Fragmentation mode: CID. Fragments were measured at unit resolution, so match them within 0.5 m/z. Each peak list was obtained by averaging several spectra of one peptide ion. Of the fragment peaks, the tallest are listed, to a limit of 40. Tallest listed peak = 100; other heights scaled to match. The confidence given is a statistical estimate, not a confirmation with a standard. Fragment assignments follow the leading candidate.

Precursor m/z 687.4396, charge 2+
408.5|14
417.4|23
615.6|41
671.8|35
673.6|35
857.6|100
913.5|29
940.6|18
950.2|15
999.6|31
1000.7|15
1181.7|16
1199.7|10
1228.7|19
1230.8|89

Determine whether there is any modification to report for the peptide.
Yes, the following: an iTRAQ 4-plex tag on the N-terminus and an iTRAQ 4-plex tag on K1.

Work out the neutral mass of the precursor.
1372.865 Da, obtained as 2 × (m/z − 1.00728).

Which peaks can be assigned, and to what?
417.4 is b1 +(+144.10)-K(+144.10), 615.6 is b3 +TP, 408.5 is b5(2+) +SI, 999.6 is b7 +LA, 1199.7 is b9 +LS, 940.6 is y9-17, 1181.7 is b9-18, 1000.7 is b7 iso1

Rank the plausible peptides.
* (+144.10)-K(+144.10)TPSILALSR (0.99)

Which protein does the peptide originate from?
Transketolase-1, chloroplastic (TKL-1, Q8RWV0), residues 589 to 598.

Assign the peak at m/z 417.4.
m/z 417.4 is b1: the first residue (K), charge 1+.